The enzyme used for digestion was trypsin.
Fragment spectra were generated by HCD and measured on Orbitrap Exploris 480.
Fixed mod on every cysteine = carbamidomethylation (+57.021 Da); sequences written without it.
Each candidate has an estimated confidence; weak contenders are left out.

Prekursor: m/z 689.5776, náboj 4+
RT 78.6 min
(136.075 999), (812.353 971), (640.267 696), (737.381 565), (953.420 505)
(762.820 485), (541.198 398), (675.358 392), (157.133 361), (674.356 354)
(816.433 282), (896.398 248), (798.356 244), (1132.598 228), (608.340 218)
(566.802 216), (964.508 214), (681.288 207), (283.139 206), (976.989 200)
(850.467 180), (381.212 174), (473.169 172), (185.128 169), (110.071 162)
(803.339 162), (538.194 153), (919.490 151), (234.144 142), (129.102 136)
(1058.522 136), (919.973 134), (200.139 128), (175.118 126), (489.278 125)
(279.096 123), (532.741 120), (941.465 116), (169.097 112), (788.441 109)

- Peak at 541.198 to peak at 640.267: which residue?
  A difference of 99.069 is observed; it matches valine (V), residue mass 99.068.

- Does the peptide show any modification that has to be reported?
  No, none to report.

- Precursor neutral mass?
  M = (m/z − 1.00728) × 4 = 2754.281 Da.

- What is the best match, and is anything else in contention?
  HGSDSGVYDTEGRYVPANIENIFSK
Chance of being right: 0.99

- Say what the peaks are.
  110.071: H immonium, 129.102: y1-18, 136.075: Y immonium, 169.097: int(PA), 234.144: y2, 279.096: int(YD), 283.139: int(PAN), 381.212: y3, 541.198: b6, 566.802: y10^2+, 608.340: y5, 640.267: b7, 681.288: b13^2+, 737.381: y6, 762.820: b14^2+, 812.353: b15^2+, 850.467: y7, 896.398: b17^2+, 953.420: b18^2+, 964.508: y8, 976.989: y17^2+, 1058.522: y18^2+, 1132.598: y10

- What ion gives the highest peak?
  The ion Y immonium gives the peak at m/z 136.075; it corresponds to the immonium ion of tyrosine.

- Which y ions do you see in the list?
  y2, y3, y5, y6, y7, y8, y10, y17 and y18.